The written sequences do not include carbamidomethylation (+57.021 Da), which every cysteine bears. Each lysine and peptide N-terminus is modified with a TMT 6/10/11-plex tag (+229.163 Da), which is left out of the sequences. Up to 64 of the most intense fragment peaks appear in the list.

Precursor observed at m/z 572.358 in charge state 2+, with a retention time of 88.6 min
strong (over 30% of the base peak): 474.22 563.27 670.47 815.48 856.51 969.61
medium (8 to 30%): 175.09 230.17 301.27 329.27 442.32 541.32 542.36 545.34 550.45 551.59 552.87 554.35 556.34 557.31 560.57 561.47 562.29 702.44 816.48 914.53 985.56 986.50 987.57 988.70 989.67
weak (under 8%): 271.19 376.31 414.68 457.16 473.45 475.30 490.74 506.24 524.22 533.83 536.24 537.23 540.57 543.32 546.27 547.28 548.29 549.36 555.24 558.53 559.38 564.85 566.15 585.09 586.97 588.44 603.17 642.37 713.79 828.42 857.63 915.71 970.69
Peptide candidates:
1. VLVEWLR	99%
PTMs: only the fixed ones
Cleavages seen: 6 of 6
Protein's organism: Homo sapiens
Precursor neutral mass: 1142.701 Da
Order taken from the database: none
Ion assignments: 175.09 y1 | 271.19 y2-NH3 | 301.27 a1 | 329.27 b1 | 442.32 b2 | 457.16 y3-NH3 | 474.22 y3 | 475.30 y3 isotope | 541.32 b3 | 542.36 b3 isotope | 563.27 prec-H2O(2+) | 670.47 b4 | 702.44 y5 | 815.48 y6 | 816.48 y6 isotope | 856.51 b5 | 857.63 b5 isotope | 969.61 b6 | 970.69 b6 isotope

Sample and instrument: Sample source (organism): Homo sapiens. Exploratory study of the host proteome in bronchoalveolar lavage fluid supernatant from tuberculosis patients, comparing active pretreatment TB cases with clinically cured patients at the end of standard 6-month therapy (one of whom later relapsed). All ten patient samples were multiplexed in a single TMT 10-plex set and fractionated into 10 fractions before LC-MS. Recorded for this sample: material: bronchoalveolar lavage fluid supernatant; mixed groups: active TB pretreatment and end of treatment in one TMT set; extract: albumin and IgG depleted, C18 StageTip fractionated peptides; fraction: fraction 7. The protein sample was treated with trypsin for digestion. How were the spectra acquired? On Orbitrap Fusion Lumos, using CID. Fragment m/z values are accurate only to about 0.5.